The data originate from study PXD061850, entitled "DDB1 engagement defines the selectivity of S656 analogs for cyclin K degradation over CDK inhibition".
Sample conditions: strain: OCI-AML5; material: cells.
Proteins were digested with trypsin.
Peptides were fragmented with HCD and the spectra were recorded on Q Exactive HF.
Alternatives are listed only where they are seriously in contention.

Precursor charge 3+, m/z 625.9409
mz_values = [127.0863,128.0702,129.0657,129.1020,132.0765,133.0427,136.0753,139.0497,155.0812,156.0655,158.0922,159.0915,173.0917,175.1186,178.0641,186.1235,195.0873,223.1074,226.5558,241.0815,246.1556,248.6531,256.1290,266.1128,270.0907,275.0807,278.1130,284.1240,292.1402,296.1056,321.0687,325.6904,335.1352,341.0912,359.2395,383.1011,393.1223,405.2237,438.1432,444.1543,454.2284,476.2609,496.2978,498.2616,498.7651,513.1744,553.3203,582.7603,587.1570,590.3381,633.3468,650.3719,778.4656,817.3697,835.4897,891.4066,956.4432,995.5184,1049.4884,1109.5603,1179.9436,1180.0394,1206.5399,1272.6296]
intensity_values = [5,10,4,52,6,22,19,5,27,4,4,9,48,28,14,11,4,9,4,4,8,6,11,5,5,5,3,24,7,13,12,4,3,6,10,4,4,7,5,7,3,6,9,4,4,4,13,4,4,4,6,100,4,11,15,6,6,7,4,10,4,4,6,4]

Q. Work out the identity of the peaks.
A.
| m/z | ion |
|---|---|
| 127.09 | int(PG-CO) |
| 128.07 | a1 |
| 133.04 | imm(C(cam)) |
| 136.08 | imm(Y) |
| 155.08 | int(PG) |
| 156.07 | b1 |
| 158.09 | y1-NH3 |
| 175.12 | y1 |
| 186.12 | int(GK) |
| 195.09 | int(GH) |
| 246.16 | y2 |
| 248.65 | y4²⁺ |
| 256.13 | a2 |
| 266.11 | b2-H2O |
| 275.08 | int(NC[Carbamidomethyl]) |
| 278.11 | int(YN) |
| 284.12 | b2 |
| 292.14 | int(PGH) |
| 321.07 | int(C[Carbamidomethyl]C[Carbamidomethyl]) |
| 325.69 | y6²⁺ |
| 359.24 | y3 |
| 405.22 | int(PGHL) |
| 438.14 | int(C[Carbamidomethyl]YN) |
| 444.15 | b3 |
| 476.26 | int(PGHLA) |
| 496.30 | y4 |
| 498.26 | y9²⁺ |
| 498.77 | y9²⁺ isotope |
| 553.32 | y5 |
| 587.16 | b4-NH3 |
| 633.35 | y6-NH3 |
| 650.37 | y6 |
| 778.47 | y7 |
| 835.49 | y8 |
| 995.52 | y9 |
| 1109.56 | y10 |
| 1272.63 | y11 |

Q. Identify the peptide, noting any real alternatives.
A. [Delta:H(2)C(2)]-EQC[Carbamidomethyl]C[Carbamidomethyl]YNC[Carbamidomethyl]GKPGHLAR, probability 0.90

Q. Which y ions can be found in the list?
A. y1, y2, y3, y4, y5, y6, y7, y8, y9, y10 and y11.

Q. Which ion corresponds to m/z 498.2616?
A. The signal at m/z 498.2616 corresponds to y9²⁺, namely the last 9 residues (CGKPGHLAR), charge 2+.